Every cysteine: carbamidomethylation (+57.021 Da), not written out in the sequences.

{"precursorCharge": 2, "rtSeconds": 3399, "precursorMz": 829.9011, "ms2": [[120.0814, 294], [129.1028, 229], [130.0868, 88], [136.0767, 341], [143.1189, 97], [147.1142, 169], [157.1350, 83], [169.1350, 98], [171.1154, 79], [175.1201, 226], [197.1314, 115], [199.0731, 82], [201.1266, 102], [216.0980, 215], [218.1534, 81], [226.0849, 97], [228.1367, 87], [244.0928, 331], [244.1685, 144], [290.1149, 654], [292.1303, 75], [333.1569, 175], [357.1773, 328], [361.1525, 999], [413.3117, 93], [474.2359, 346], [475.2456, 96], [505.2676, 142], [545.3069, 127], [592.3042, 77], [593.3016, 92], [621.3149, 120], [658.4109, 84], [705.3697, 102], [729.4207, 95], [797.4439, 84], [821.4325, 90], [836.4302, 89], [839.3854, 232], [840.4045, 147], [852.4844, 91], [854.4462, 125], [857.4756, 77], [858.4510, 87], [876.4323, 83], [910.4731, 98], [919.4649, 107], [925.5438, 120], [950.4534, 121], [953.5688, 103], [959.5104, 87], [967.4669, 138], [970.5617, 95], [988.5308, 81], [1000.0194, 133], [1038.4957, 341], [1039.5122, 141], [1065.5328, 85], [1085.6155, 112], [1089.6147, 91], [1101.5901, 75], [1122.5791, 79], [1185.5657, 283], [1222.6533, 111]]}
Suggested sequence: [Formyl]-FNALFAQGNYSEAAK
Match confidence: good
Calculated mass: 1657.7736 Da | Mass error: +8.4 ppm | Share of listed intensity explained: 47% | Cleavages seen: 9 of 14 | Protein match: Clathrin heavy chain 1 (CLTC, Q00610) | Protein positions: 368-382 | Protein's organism: Homo sapiens | Measured neutral mass: 1657.788 Da
What each peak is: 120.0814 is imm F, 129.1028 is y1-H2O, 130.0868 is y1-NH3, 136.0767 is imm Y, 147.1142 is y1, 201.1266 is y2-NH3, 218.1534 is y2, 290.1149 is b2, 333.1569 is a3, 361.1525 is b3, 474.2359 is b4, 505.2676 is y5, 621.3149 is b5, 839.3854 is y8, 967.4669 is y9, 1038.4957 is y10, 1185.5657 is y11

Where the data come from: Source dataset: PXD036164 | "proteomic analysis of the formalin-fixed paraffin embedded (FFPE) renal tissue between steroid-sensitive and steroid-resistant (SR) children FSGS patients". Sample: Homo sapiens. enzyme=trypsin. Instrument used: Q Exactive HF. Fragmentation used: HCD.